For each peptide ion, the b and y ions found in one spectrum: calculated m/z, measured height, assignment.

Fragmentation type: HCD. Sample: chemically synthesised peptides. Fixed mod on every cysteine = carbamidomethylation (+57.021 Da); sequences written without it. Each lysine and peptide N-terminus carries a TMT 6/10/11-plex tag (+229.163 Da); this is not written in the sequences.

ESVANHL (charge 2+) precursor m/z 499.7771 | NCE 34
269.161   0.23 <y2>
359.213   0.06 <b1>
383.204   0.03 <y3>
434.230   0.18 <b6 2+>
446.245   0.09 <b2>
454.241   0.01 <y4>
545.313   0.20 <b3>
616.350   0.38 <b4>
730.393   1.00 <b5>
867.452   0.01 <b6>

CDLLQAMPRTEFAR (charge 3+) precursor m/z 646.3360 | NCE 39
175.119   0.92 <y1>
246.156   0.06 <y2>
390.201   0.13 <b1>
393.224   0.29 <y3>
438.738   0.16 <y7 2+>
504.258   0.07 <y8 2+>
505.228   0.77 <b2>
522.267   0.07 <y4>
539.777   0.06 <y9 2+>
603.806   0.08 <y10 2+>
618.312   1.00 <b3>
623.315   0.20 <y5>
657.847   0.05 <b9 2+>
660.348   0.10 <y11 2+>
708.370   0.04 <b10 2+>
716.890   0.58 <y12 2+>
731.396   0.59 <b4>
772.892   0.35 <b11 2+>
774.404   0.19 <y13 2+>
846.426   0.21 <b12 2+>
859.455   0.97 <b5>
876.469   0.05 <y7>
881.945   0.18 <b13 2+>
930.492   0.26 <b6>
1061.532   0.23 <b7>

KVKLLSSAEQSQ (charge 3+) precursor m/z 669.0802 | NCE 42
147.076   1.00 <y1>
234.108   0.69 <y2>
294.218   0.08 <b1 2+>
343.752   0.05 <b2 2+>
522.381   0.44 <b3 2+>
578.923   0.44 <b4 2+>
587.428   0.28 <b1>
635.465   0.41 <b5 2+>
678.981   0.49 <b6 2+>
686.497   0.11 <b2>
722.497   0.67 <b7 2+>
758.016   0.36 <b8 2+>
822.537   0.41 <b9 2+>
1043.754   0.03 <b3>
1156.839   0.02 <b4>

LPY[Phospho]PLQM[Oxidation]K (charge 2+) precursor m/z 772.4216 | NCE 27
343.254   1.00 <b1>
376.276   0.03 <y1>
523.311   0.02 <y2>
601.298   0.12 <y7 2+>
651.370   0.01 <y3>
683.337   0.03 <b3>
861.507   0.03 <y5>
1201.589   0.17 <y7>

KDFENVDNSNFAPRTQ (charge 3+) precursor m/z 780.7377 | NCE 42
147.076   0.05 <y1>
248.124   0.12 <y2>
294.218   0.06 <b1 2+>
351.731   1.00 <b2 2+>
404.225   0.02 <y3>
425.265   0.11 <b3 2+>
489.787   0.32 <b4 2+>
501.278   0.26 <y4>
546.808   0.40 <b5 2+>
572.315   0.13 <y5>
587.428   0.04 <b1>
596.342   0.07 <b6 2+>
653.856   0.23 <b7 2+>
710.877   0.07 <b8 2+>
719.383   0.08 <y6>
754.393   0.03 <b9 2+>
811.415   0.03 <b10 2+>
833.426   0.06 <y7>
849.523   0.01 <b3>
920.458   0.08 <y8>
978.566   0.03 <b4>
1034.501   0.14 <y9>
1092.609   0.05 <b5>
1149.528   0.08 <y10>
1248.597   0.02 <y11>
1306.704   0.01 <b7>
1362.640   0.02 <y12>

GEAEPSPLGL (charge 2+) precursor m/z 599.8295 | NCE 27
132.102   0.03 <y1>
189.123   0.11 <y2>
302.207   0.03 <y3>
399.260   0.63 <y4>
416.234   0.01 <b2>
486.292   0.02 <y5>
487.271   0.04 <b3>
583.345   0.11 <y6>
616.314   0.50 <b4>
713.367   0.03 <b5>
800.399   1.00 <b6>
1010.536   0.09 <b8>
1067.557   0.06 <b9>

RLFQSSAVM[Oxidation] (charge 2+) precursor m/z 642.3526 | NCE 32
166.053   0.48 <y1>
265.122   0.15 <y2>
386.271   0.05 <b1>
387.745   0.04 <b4 2+>
431.261   0.05 <b5 2+>
474.777   0.35 <b6 2+>
510.295   1.00 <b7 2+>
559.830   0.76 <b8 2+>
646.424   0.04 <b3>
774.482   0.06 <b4>
861.514   0.04 <b5>
948.546   0.16 <b6>
1019.584   0.57 <b7>
1118.652   0.27 <b8>

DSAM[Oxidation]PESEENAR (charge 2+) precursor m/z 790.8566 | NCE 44
175.119   0.88 <y1>
246.156   0.24 <y2>
345.197   1.00 <b1>
360.199   0.58 <y3>
432.229   0.68 <b2>
489.242   0.43 <y4>
503.266   1.00 <b3>
618.284   0.14 <y5>
650.302   0.20 <b4>
705.316   0.51 <y6>
834.359   0.04 <y7>
876.397   0.02 <b6>
931.412   0.50 <y8>

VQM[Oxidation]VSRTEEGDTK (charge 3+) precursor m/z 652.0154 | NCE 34
329.239   0.30 <b1>
376.276   0.20 <y1>
457.297   0.20 <b2>
473.771   0.10 <b6 2+>
477.323   1.00 <y2>
582.807   0.10 <y8 2+>
588.816   0.20 <b8 2+>
592.350   0.10 <y3>
626.323   0.20 <y9 2+>
649.372   0.50 <y4>
653.337   0.30 <b9 2+>
675.857   0.20 <y10 2+>
703.401   0.10 <b4>
739.361   0.60 <b11 2+>
778.414   0.30 <y5>
813.404   0.20 <y12 2+>

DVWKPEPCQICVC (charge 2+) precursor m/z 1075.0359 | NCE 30
179.048   0.20 <y1>
278.117   0.18 <y2>
345.197   0.33 <b1>
438.148   0.25 <y3>
444.266   0.24 <b2>
551.232   0.04 <y4>
607.353   0.42 <b6 2+>
630.345   0.19 <b3>
655.879   0.05 <b7 2+>
679.290   0.02 <y5>
735.894   0.22 <b8 2+>
799.924   1.00 <b9 2+>
856.466   0.75 <b10 2+>
936.481   0.85 <b11 2+>
986.015   0.46 <b12 2+>
987.603   0.61 <b4>
1084.656   0.01 <b5>
1162.469   0.16 <y9>
1213.698   0.28 <b6>
1470.781   0.02 <b8>
1519.727   0.04 <y10>
1598.840   0.06 <b9>
1705.806   0.02 <y11>
1711.924   0.05 <b10>
1804.875   0.01 <y12>

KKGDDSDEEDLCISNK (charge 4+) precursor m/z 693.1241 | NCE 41
294.218   0.01 <b1 2+>
372.916   0.12 <b4 3+>
376.276   0.28 <y1>
411.259   0.22 <b5 3+>
440.269   0.01 <b6 3+>
472.847   0.03 <b2 2+>
478.612   0.35 <b7 3+>
490.319   0.32 <y2>
521.626   0.13 <b8 3+>
558.871   0.26 <b4 2+>
564.640   0.13 <b9 3+>
577.351   1.00 <y3>
587.428   0.04 <b1>
602.982   0.74 <b10 3+>
616.384   0.35 <b5 2+>
640.677   0.02 <b11 3+>
659.900   0.03 <b6 2+>
690.435   0.27 <y4>
717.414   0.40 <b7 2+>
781.935   0.13 <b8 2+>
846.456   0.12 <b9 2+>
850.465   0.12 <y5>
903.970   0.91 <b10 2+>
960.512   0.06 <b11 2+>